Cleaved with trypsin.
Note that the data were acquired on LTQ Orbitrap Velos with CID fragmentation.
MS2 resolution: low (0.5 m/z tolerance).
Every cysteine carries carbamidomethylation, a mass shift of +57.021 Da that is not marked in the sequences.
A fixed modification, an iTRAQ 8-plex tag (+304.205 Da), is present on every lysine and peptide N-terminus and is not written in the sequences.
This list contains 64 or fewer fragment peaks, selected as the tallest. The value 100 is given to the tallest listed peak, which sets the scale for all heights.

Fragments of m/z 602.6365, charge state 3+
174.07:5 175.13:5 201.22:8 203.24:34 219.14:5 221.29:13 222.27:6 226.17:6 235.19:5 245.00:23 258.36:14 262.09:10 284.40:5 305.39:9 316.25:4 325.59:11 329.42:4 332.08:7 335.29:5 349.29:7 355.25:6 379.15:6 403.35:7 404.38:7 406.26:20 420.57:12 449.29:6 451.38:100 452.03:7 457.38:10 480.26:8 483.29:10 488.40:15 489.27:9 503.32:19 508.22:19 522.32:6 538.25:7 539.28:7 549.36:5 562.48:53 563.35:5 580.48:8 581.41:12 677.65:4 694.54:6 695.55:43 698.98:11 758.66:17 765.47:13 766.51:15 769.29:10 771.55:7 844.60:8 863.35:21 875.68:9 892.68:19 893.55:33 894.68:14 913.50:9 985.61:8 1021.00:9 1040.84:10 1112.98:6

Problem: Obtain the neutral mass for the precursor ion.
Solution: M = (m/z − 1.00728) × 3 = 1804.888 Da.

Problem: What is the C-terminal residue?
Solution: Lysine, i.e. K.

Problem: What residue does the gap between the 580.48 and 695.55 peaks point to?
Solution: Here the gap is 115.07, a match for aspartate (D) with its residue mass of 115.03.

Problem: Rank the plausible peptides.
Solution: TDDEQFADEK (confident)

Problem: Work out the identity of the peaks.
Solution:
451.38,y(1)
226.17,y(1) 2+
580.48,y(2)
695.55,y(3)
766.51,y(4)
913.50,y(5)
457.38,y(5) 2+
406.26,b(1)
765.47,b(4)
893.55,b(5)
562.48,y(2)-H2O
503.32,b(2)-H2O
563.35,y(2)-H2O M+1
894.68,b(5) M+1